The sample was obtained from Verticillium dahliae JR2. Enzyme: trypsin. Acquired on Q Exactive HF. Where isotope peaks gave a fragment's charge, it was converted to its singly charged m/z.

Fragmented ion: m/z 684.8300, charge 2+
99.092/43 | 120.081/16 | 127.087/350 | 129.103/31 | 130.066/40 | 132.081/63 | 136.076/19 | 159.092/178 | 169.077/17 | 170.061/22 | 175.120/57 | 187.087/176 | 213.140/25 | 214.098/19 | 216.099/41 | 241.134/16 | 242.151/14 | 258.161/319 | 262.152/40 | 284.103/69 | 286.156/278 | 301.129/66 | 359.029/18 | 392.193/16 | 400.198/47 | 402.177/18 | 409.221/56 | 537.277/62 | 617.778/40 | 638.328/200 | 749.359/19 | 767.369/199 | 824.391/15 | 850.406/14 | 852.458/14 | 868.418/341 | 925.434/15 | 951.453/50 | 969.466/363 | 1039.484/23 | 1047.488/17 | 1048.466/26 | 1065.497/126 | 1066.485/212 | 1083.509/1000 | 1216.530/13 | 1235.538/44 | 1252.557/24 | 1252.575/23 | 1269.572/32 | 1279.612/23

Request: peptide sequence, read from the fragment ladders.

Neutral mass 1367.645 Da (precursor m/z 684.8300, 2+).

y series, C-terminal residue first, counted from water plus a proton (19.018):
y1 175.120: +156.102 = R
y2 262.152: +87.032 = S
y3 409.221: +147.069 = F
y4 537.277: +128.056 = Q
y5 638.328: +101.051 = T
y6 767.369: +129.041 = E
y7 868.418: +101.049 = T
y8 969.466: +101.048 = T
y9 1083.509: +114.043 = N
Delta (MH+ - last y): 285.14 = a gap that may be E + R, or V + W (this step gives no order)

For the b series, read from the N-terminus and start from a proton (1.007):
b2 286.156: +285.149 = a gap that may be E + R, or V + W (this step gives no order)
b3 400.198: +114.042 = N

Result: {285.149}NTTETQFSR, incomplete where a mass is shown.

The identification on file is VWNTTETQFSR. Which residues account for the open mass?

285.149: VW, 285.148 by calculation
The peptide's calculated mass is 1367.647 Da.

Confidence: 99%
Fragment assignments:
120.081	imm F
159.092	imm W
175.120	y_1
216.099	internal-NT
258.161	a_2
262.152	y_2
286.156	b_2
301.129	internal-WN
392.193	y_3-NH3
400.198	b_3
402.177	internal-WNT
409.221	y_3
537.277	y_4
638.328	y_5
749.359	y_6-H2O
767.369	y_6
850.406	y_7-H2O
868.418	y_7
951.453	y_8-H2O
969.466	y_8
1065.497	y_9-H2O
1066.485	y_9-NH3
1083.509	y_9
1252.557	y_10-NH3